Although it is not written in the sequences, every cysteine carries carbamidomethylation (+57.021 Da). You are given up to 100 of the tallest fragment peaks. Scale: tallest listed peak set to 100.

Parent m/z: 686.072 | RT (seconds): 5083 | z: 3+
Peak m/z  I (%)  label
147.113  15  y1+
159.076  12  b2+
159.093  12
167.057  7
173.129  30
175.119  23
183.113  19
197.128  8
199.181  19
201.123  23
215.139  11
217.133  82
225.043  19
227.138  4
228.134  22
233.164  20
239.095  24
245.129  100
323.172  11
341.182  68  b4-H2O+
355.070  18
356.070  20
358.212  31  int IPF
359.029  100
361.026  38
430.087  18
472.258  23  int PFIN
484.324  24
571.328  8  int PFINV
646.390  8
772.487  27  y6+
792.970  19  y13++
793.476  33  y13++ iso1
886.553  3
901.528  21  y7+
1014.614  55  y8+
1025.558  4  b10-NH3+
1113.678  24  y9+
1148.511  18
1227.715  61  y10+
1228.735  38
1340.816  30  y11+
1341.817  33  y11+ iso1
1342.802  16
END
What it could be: {"TGISIPFINVLELRPMKK": "confident"}
Elemental formula: C95H162N24O24S
Backbone bonds with an ion: 9 of 17
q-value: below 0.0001
Order taken from the database: T1-G2, I3-I5, P6-F7, L13-K17

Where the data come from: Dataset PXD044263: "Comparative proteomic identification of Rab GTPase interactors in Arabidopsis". The sample material stems from Arabidopsis thaliana. Recorded for this sample: strain: Col-0; material: roots; treatment: naphthyl acetic acid; dose: 5 µM; time: 3 days after treatment (17 days growth); medium: 0.3x Murashige and Skoog, 1% sucrose, liquid; extract: anti-GFP co-immunoprecipitation of crosslinked microsomes. The peptides result from digestion with trypsin. These spectra were measured on Q Exactive.